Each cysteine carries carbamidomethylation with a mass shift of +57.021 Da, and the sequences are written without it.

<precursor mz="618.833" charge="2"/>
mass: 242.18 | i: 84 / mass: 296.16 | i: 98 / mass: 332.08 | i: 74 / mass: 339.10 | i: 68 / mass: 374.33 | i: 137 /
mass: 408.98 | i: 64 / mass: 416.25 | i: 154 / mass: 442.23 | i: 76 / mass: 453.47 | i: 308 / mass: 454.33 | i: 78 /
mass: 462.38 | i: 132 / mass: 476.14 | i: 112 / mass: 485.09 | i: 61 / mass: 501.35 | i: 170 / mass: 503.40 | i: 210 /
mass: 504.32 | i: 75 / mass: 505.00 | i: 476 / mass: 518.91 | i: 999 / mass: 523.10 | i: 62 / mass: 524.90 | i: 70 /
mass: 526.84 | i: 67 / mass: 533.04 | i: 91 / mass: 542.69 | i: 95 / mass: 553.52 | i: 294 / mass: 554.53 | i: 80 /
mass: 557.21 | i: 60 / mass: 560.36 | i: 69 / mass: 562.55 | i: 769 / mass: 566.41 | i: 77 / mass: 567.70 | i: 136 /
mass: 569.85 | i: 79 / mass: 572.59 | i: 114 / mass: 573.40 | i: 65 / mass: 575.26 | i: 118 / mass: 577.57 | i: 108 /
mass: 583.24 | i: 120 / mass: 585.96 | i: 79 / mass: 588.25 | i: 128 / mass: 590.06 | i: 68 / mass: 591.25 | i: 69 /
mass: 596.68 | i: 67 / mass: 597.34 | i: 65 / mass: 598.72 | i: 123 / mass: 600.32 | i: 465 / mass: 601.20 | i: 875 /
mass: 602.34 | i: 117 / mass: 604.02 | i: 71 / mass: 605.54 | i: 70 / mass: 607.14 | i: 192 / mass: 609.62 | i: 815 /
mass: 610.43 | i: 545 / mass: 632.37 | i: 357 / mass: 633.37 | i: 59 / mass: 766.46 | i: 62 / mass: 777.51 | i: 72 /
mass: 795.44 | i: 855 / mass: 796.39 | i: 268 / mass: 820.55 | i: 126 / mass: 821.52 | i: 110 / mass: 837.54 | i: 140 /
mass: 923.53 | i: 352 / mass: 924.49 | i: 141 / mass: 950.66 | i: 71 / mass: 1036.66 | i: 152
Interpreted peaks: 374.33 y3, 442.23 b4, 462.38 y7²⁺, 503.40 y4, 504.32 y4 M+1, 518.91 y8²⁺, 553.52 y9-H2O²⁺, 562.55 y9²⁺, 605.54 b5, 609.62 prec-H2O²⁺, 632.37 y5, 633.37 y5 M+1, 777.51 y6-H2O, 795.44 y6, 796.39 y6 M+1, 923.53 y7, 924.49 y7 M+1, 1036.66 y8
Suggested sequence: LSLQYEEAKR
P(correct): 99%
Modified residues: none
Matched intensity: 47%
Bonds covered: 7 of 9
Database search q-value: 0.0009
Source protein: Protein WWC2 (Wwc2, Q6NXJ0)
Location: 308-317
Order taken from the database: A8-R10

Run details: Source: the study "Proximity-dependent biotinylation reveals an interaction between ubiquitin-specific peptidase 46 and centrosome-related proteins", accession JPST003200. Source species: Mus musculus. Recorded for this sample: strain: Neuro2a; material: cells; treatment: biotin; extract: streptavidin pull-down, SDS-PAGE gel slice, in-gel trypsin digest; method: nanoLC C18, LTQ-Orbitrap Velos Pro, data-dependent CID. Proteins were cut into peptides with trypsin. Fragments were measured at unit resolution, so match them within 0.5 m/z.